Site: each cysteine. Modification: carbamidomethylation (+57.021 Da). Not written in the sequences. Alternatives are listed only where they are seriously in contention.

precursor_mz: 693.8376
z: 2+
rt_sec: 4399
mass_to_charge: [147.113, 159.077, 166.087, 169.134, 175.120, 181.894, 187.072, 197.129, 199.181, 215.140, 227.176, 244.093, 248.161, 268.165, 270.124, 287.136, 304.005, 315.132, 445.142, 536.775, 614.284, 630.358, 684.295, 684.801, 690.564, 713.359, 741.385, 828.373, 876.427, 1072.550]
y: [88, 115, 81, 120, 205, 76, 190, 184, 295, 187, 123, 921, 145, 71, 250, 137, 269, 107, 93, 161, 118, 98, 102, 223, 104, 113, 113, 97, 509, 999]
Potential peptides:
#1 DAGAPVYVYEFR (99%)
Modifications: none
Calculated mass: 1385.6616 Da
Precursor mass error: -0.7 ppm
Share of listed intensity explained: 63%
From protein: Uncharacterized protein ces2b (ces2b, A0A8M9PZ17)
Location: 426-437
Taxon: Danio rerio
Neutral mass: 1385.661 Da
Labelled peaks: y8 (1072.550), b3 (244.093), y6 (876.427), y1 (175.120), b2 (187.072), PV internal (197.129), y8^2+ (536.775), a4 (287.136), PV-28 internal (169.134), y4 (614.284), a2 (159.077), y5 (713.359), b4 (315.132), APV internal (268.165)

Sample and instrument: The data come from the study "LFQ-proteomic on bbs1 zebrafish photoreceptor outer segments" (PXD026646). Species sampled: Danio rerio. Outer segments isolated from dissected retinae, sucrose gradient enrichment, iST kit digestion (trypsin), iRT spike-in; nanoLC C18 (M-Class) on Q Exactive HF-X, DDA top20 HCD, label-free quantification. Recorded for this sample: material: photoreceptor outer segments (retina); genotype: bbs1 knockout; time: adult, 5 months; extract: sucrose gradient enriched outer segments. Protein cleavage by trypsin. Ions fragmented via HCD.